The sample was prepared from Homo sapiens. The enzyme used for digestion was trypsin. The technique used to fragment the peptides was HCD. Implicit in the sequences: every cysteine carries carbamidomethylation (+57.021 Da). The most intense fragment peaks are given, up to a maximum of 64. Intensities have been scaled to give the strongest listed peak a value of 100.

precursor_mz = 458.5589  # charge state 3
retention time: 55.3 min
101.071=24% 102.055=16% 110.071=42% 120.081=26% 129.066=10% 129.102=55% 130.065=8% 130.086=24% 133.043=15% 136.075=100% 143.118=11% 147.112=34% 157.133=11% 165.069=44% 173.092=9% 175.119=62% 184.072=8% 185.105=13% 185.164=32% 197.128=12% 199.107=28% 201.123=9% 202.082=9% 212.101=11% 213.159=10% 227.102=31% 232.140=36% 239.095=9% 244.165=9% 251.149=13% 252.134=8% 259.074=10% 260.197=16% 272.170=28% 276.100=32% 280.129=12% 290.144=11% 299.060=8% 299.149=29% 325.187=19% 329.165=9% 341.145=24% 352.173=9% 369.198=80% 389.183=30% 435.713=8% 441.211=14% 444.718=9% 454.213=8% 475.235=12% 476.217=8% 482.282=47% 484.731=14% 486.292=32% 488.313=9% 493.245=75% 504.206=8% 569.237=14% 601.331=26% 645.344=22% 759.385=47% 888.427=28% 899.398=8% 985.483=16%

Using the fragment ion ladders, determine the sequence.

The precursor, m/z 458.5589 with charge state 3+, has neutral mass 1372.655 Da.

The y series is read from the C-terminus and starts from water plus a proton (19.018):
y1 175.119: +156.101 = R
y2 232.140: +57.021 = G
y3 369.198: +137.058 = H
y4 482.282: +113.084 = L/I
y5 645.344: +163.062 = Y
y6 759.385: +114.041 = N
y7 888.427: +129.042 = E
y8 985.483: +97.056 = P
Final y -> MH+: 388.18 = a gap that this step does not resolve

Start at 1.007 (a proton) and follow the b series from the N-terminus:
b2 276.100: +275.093 = a gap that may be M(+15.99) + Q (this step gives no order)
b3 389.183: +113.083 = L/I

So far the sequence reads [275.093 Da]LPENYLHGR, with masses in place of the unread parts. Read L as L or I.

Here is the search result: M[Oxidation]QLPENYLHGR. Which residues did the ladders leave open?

275.093: M[Oxidation]Q, 275.094 by calculation
Total: 1372.656 Da calculated, 1372.655 Da from the precursor.

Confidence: 0.99
Peak labels: 101.071 immonium Q; 102.055 immonium E; 110.071 immonium H; 136.075 immonium Y; 175.119 y1; 185.105 y3^2; 199.107 int(PE-28); 212.101 b2-64; 227.102 int(PE); 232.140 y2; 251.149 int(LH); 259.074 b2-17; 276.100 b2; 325.187 b3-64; 329.165 y8^3; 341.145 int(PEN); 352.173 y3-17; 369.198 y3; 389.183 b3; 435.713 y7-18^2; 444.718 y7^2; 482.282 y4; 484.731 y8-17^2; 493.245 y8^2; 504.206 int(PENY); 645.344 y5; 759.385 y6; 888.427 y7; 985.483 y8